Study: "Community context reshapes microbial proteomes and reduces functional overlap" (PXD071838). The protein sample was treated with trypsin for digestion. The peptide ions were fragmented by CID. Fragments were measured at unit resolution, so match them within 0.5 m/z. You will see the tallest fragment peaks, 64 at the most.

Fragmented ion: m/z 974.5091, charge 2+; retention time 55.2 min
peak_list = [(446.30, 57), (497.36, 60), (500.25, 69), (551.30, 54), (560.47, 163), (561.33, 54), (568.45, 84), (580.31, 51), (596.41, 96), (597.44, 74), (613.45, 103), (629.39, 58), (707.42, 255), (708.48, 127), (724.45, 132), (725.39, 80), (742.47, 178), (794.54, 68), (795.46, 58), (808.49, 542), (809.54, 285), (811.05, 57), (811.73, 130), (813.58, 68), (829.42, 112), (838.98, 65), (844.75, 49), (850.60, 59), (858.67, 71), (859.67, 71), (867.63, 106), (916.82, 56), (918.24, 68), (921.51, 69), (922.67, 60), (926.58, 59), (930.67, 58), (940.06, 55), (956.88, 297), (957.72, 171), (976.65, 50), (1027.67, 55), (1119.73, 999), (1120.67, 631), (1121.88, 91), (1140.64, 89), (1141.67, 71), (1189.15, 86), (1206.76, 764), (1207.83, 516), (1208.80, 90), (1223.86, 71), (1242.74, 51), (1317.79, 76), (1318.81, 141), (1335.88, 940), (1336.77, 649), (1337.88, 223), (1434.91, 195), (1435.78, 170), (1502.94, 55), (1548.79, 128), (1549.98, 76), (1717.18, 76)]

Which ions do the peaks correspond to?
446.30	y4+
560.47	y5+ +N
707.42	y6+ +F
808.49	y7+ +T
921.51	y8+ +L
1119.73	y10+ +PT
1206.76	y11+ +S
1335.88	y12+ +E
1434.91	y13+ +V
1548.79	y14+ +N
838.98	y15++ +Q
867.63	y16++ +G
918.24	y17++ +T
613.45	b6+
742.47	b7+ +E
829.42	b8+ +S
926.58	b9+ +P
1027.67	b10+ +T
1140.64	b11+ +L
1502.94	b14+ +TFN
1317.79	y12-H2O+
1318.81	y12-NH3+
858.67	y16-H2O++
497.36	b5-NH3+
596.41	b6-NH3+
724.45	b7-H2O+
1223.86	b12-H2O+
561.33	y5+ iso1
708.48	y6+ iso1
809.54	y7+ iso1
1120.67	y10+ iso1
1141.67	b11+ iso1
1207.83	y11+ iso1
1336.77	y12+ iso1
1435.78	y13+ iso1
1549.98	y14+ iso1

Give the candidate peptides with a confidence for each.
ITGQNVESPTLTFNTIGR (0.99)

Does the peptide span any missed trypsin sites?
No missed cleavages.

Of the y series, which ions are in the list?
y4, y5, y6, y7, y8, y10, y11, y12, y13, y14, y15, y16 and y17.